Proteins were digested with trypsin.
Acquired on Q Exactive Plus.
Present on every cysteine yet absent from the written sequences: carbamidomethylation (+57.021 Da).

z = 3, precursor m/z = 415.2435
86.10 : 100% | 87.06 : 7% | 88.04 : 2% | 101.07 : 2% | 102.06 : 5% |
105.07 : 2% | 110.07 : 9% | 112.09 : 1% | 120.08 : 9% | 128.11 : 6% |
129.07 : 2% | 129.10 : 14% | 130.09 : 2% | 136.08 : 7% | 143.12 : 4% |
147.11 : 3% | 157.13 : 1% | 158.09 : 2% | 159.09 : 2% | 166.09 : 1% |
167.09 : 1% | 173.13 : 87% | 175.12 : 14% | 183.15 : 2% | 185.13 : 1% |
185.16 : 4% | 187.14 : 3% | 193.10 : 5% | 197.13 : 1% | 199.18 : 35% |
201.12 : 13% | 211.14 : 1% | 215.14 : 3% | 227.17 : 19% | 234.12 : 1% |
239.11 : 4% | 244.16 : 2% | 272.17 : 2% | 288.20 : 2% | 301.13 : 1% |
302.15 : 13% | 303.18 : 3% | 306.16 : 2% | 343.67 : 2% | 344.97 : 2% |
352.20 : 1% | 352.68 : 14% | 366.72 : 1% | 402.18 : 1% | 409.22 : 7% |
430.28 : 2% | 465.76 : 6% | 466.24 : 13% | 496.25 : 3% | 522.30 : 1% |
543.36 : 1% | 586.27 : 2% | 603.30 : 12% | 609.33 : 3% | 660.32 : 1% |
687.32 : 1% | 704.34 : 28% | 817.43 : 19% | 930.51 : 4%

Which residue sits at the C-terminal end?
Arginine, i.e. R.

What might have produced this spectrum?
#1 SIILITHYQR - almost certain

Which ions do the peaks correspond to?
imm. L/I 86.10, a2 173.13, int. II-CO 199.18, y5 704.34, int. II 227.17, y6 817.43, y5(2+) 352.68, y1 175.12, y3 466.24, y4(2+) 302.15, b2 201.12, y4 603.30, imm. H 110.07, y6(2+) 409.22, imm. Y 136.08, y7(2+) 465.76, int. TH 239.11, y7 930.51, y2 303.18, int. IT-CO 187.14, int. IT 215.14, imm. Q 101.07, y1-NH3 158.09, y5-H2O(2+) 343.67, y4-NH3 586.27, int. THY 402.18, int. HY 301.13, imm. R-NH3 112.09, int. ITH 352.20, y5-NH3 687.32, y8(2+) 522.30, int. IT-H2O 197.13

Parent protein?
Iron-sulfur cluster formation ABC transporter ATP-binding subunit (sufC, A0A6B9XU34), residues 203 to 212.

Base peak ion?
At m/z 86.10: imm. L/I, corresponding to the immonium ion of leucine or isoleucine.